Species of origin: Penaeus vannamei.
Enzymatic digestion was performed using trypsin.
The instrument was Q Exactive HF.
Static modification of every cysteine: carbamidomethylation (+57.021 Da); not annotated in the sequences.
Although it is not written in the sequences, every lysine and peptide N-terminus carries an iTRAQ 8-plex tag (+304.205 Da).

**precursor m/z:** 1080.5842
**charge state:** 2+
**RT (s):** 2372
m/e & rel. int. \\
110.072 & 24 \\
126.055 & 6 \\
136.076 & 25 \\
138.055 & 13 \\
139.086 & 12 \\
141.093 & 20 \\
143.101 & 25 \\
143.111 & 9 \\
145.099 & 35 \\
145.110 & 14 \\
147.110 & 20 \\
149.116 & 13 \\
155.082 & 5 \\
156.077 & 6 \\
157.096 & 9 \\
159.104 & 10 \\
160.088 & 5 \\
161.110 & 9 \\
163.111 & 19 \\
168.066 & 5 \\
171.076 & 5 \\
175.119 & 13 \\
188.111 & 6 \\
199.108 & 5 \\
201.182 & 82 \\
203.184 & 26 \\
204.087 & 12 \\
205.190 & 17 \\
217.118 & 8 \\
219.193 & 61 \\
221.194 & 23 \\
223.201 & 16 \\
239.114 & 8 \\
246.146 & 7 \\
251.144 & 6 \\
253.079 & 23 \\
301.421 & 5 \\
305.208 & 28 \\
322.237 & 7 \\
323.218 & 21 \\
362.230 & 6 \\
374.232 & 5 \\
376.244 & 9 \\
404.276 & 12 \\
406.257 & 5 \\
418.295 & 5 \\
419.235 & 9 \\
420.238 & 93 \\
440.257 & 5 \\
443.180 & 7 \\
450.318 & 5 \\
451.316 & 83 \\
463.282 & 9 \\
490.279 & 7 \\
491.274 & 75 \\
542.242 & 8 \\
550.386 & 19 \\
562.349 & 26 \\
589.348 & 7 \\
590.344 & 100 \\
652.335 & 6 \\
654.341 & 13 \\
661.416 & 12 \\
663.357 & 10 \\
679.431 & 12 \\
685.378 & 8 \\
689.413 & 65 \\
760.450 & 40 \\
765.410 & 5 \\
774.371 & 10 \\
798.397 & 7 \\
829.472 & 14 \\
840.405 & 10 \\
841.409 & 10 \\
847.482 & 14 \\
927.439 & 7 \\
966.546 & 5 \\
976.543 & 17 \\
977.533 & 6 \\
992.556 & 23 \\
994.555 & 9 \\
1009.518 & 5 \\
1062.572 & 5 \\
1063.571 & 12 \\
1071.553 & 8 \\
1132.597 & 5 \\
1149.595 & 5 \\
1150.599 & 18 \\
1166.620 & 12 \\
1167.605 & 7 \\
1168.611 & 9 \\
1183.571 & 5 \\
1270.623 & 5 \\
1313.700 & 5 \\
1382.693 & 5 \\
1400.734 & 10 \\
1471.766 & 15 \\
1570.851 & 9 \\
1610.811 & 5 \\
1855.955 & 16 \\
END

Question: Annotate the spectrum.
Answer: 420.238 -> b1, 443.180 -> internal PSEE, 451.316 -> y1, 463.282 -> a2, 491.274 -> b2, 542.242 -> internal PSEEV, 550.386 -> y2, 562.349 -> a3, 590.344 -> b3, 661.416 -> y3-H2O, 679.431 -> y3, 689.413 -> b4, 760.450 -> b5, 829.472 -> b6-H2O, 847.482 -> b6, 976.543 -> b7-H2O, 992.556 -> y6, 994.555 -> b7, 1062.572 -> y7-NH3, 1063.571 -> b8-H2O, 1149.595 -> y8-NH3, 1150.599 -> b9-H2O, 1166.620 -> y8, 1168.611 -> b9, 1313.700 -> y9, 1382.693 -> y10-H2O, 1400.734 -> y10, 1471.766 -> y11, 1570.851 -> y12, 1610.811 -> b13

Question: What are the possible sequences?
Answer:
- DAVVASFSSPSEEVK (confidence 99%)

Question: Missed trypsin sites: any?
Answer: Zero.

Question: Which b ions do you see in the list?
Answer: b1, b2, b3, b4, b5, b6, b7, b9 and b13.